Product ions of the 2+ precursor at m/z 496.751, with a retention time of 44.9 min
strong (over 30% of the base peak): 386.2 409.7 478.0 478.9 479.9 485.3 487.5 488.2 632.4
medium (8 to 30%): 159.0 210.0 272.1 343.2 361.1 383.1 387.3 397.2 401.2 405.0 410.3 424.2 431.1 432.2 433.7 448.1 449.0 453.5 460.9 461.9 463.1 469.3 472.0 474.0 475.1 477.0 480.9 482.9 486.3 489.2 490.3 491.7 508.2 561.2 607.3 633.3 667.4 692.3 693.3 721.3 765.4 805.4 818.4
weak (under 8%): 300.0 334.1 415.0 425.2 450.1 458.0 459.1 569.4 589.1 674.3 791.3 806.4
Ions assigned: {"409.7": "y(6)++", "487.5": "p-H2O++", "632.4": "y(5)", "485.3": "y(4)", "386.2": "y(3)", "607.3": "b(5)", "343.2": "b(3)-H2O", "486.3": "y(4) 13C", "818.4": "y(6) or b(7)", "272.1": "y(2)", "633.3": "y(5) 13C", "361.1": "b(3)", "508.2": "b(4)", "721.3": "b(6)", "387.3": "y(3) 13C", "159.0": "imm W", "589.1": "b(5)-H2O"}
Hits:
  SSWFVNPR - near certain
Modified residues: none; Chemical formula: C46H65N13O12; Theoretical neutral mass: 991.4876 Da; Matched intensity: 43%; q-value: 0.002; Precursor neutral mass: 991.487 Da; Residues the ladder does not order: P7-R8

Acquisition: The digestion used trypsin. Precursors were fragmented using CID. Fragment tolerance: 0.5 m/z.